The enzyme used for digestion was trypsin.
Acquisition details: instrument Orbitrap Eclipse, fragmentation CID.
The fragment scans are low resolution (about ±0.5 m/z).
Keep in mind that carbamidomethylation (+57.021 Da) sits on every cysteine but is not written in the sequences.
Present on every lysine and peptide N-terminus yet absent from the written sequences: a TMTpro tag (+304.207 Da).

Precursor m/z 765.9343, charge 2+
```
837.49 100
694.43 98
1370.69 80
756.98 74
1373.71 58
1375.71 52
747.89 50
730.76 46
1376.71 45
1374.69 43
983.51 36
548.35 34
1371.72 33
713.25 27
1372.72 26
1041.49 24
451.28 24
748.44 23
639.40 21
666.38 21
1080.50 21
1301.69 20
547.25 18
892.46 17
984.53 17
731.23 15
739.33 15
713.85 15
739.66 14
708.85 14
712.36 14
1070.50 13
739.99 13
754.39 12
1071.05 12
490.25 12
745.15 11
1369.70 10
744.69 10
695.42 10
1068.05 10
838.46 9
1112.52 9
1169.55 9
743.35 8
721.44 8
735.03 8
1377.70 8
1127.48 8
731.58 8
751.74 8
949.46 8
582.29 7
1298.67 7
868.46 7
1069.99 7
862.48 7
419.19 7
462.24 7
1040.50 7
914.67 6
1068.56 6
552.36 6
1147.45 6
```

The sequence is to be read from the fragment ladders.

A neutral mass of 1529.854 Da follows from the precursor at m/z 765.9343 with charge 2+.

Take water plus a proton (19.018) as the start and read the y series from the C-terminus:
y1 451.28: +432.26 = K(+304.21)
y2 582.29: +131.01 = M
y3 639.40: +57.11 = G
y5 837.49: +198.09 = a gap that may be P + T, or V + V (this step gives no order)
y6 984.53: +147.04 = F
y7 1041.49: +56.96 = G
y8 1112.52: +71.03 = A
y9 1169.55: +57.03 = G
The last y ion falls 361.31 short of MH+, which corresponds to G with the terminal +304.21

Here is the b series, read from the N-terminus and starting from a proton (1.007):
b ion 419.19: +418.18 = tentatively N, or G + G, after taking off the terminal +304.21
b ion 490.25: +71.06 = A
b ion 547.25: +57.00 = G
b ion 694.43: +147.18 = F
b ion 892.46: +198.03 = a gap that may be P + T, or V + V (this step gives no order)
b ion 949.46: +57.00 = G
b ion 1080.50: +131.04 = M
Step from the last b ion to MH+ less water: 432.35 = K(+304.21)

These steps get as far as GGAGF{198.03}GMK, leaving the gaps open.

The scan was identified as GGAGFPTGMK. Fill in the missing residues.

PT accounts for the 198.03 gap (calc. 198.100).
Its calculated mass is 1529.852 Da, and the precursor gives 1529.854.

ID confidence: 99%
What each peak is: b2 at 419.19, y1 at 451.28, a3 at 462.24, b3 at 490.25, b4 at 547.25, y2 at 582.29, y3 at 639.40, a5 at 666.38, b5 at 694.43, b5 isotope at 695.42, prec-H2O 2+ at 756.98, y5 at 837.49, y5 isotope at 838.46, b7 at 892.46, b8 at 949.46, y6 at 984.53, y7 at 1041.49, b9 at 1080.50, y8 at 1112.52, y9 at 1169.55